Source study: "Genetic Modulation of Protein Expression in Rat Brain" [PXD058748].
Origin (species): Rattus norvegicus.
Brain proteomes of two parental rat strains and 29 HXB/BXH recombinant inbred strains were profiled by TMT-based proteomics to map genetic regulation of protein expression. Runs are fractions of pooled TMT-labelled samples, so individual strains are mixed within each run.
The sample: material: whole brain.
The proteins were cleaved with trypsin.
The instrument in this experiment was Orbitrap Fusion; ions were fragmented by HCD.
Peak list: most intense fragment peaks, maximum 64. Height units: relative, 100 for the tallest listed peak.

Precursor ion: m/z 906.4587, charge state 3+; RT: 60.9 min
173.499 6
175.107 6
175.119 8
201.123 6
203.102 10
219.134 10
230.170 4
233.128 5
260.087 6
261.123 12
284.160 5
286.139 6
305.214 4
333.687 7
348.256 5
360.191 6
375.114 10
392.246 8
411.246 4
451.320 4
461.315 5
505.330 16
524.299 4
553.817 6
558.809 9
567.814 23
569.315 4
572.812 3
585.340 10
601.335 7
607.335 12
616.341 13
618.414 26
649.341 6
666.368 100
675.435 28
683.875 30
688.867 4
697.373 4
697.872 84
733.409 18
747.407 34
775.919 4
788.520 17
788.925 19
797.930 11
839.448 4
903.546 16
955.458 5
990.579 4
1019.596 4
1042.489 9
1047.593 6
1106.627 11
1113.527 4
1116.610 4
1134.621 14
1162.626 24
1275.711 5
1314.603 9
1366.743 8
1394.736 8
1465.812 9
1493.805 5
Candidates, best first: {"(+304.21)-SLLGLDSGDLQGGSASSSDPGTHVR": 0.99}
Formula: C106[13C]7H186N32[15N]2O43
Theoretical neutral mass: 2716.3589 Da
Matched intensity: 43%
Cleavages seen: 18 of 24
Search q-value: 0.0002
From protein: Tuberin (Tsc2, P49816)
Residues whose order the peaks leave open: G12-S14, S17-D19, G21-T22, H23-V24
Identified fragments:
173.499 6 ?
175.107 6 ?
175.119 8 y1
201.123 6 ?
203.102 10 ?
219.134 10 ?
230.170 4 ?
233.128 5 ?
260.087 6 internal DSG
261.123 12 ?
284.160 5 ?
286.139 6 internal GLD
305.214 4 tag ion
333.687 7 y6++
348.256 5 ?
360.191 6 ?
375.114 10 internal DSGD
392.246 8 b1
411.246 4 y3
451.320 4 ?
461.315 5 ?
505.330 16 b2
524.299 4 ?
553.817 6 ?
558.809 9 ?
567.814 23 ?
569.315 4 y5
572.812 3 ?
585.340 10 ?
601.335 7 ?
607.335 12 ?
616.341 13 ?
618.414 26 b3
649.341 6 y6-NH3
666.368 100 y6
675.435 28 b4
683.875 30 ?
688.867 4 ?
697.373 4 ?
697.872 84 ?
733.409 18 ?
747.407 34 ?
775.919 4 ?
788.520 17 b5
788.925 19 ?
797.930 11 ?
839.448 4 ?
903.546 16 b6
955.458 5 y9
990.579 4 b7
1019.596 4 ?
1042.489 9 y10
1047.593 6 b8
1106.627 11 ?
1113.527 4 y11
1116.610 4 ?
1134.621 14 ?
1162.626 24 b9
1275.711 5 b10
1314.603 9 y14
1366.743 8 ?
1394.736 8 ?
1465.812 9 ?
1493.805 5 ?